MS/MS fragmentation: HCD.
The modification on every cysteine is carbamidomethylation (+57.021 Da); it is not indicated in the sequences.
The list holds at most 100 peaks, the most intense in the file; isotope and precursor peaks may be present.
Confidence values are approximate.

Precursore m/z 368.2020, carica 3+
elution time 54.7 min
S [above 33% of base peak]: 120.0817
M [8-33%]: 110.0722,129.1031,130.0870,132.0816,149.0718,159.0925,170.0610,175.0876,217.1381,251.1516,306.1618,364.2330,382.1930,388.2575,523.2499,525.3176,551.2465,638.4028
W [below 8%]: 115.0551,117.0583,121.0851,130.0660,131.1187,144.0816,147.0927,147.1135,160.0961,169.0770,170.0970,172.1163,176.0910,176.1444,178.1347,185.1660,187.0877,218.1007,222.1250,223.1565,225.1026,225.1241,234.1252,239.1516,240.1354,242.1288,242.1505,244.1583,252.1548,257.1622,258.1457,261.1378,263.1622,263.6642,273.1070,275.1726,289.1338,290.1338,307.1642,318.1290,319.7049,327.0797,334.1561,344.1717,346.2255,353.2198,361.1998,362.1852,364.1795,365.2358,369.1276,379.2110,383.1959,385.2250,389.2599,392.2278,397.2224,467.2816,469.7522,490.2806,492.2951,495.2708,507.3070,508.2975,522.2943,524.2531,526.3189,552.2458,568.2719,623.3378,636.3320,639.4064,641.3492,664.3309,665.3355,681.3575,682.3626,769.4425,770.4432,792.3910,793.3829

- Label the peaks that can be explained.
  147.1135 y1 +K
275.1726 y2 +Q
388.2575 y3 +L
525.3176 y4 +H
263.1622 y4^2
638.4028 y5 +L
319.7049 y5^2
769.4425 y6 +M
385.2250 y6^2
334.1561 b2 +FW
129.1031 y1-H2O
130.0870 y1-NH3
257.1622 y2-H2O
258.1457 y2-NH3
507.3070 y4-H2O
469.7522 y7-NH3^2
306.1618 a2
223.1565 internal LH-CO
242.1505 internal LQ
251.1516 internal LH
290.1338 internal WM-CO
318.1290 internal WM
379.2110 internal HLQ
382.1930 internal MLH
492.2951 internal LHLQ
568.2719 internal WMLH
110.0722 H immonium
120.0817 F immonium
159.0925 W immonium
121.0851 F immonium 13C
160.0961 W immonium 13C
252.1548 internal LH 13C
263.6642 y4^2 13C
307.1642 a2 13C
383.1959 internal MLH 13C
389.2599 y3 13C
526.3189 y4 13C
639.4064 y5 13C
770.4432 y6 13C

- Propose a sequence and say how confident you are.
  1. FWMLHLQK	confident, 99%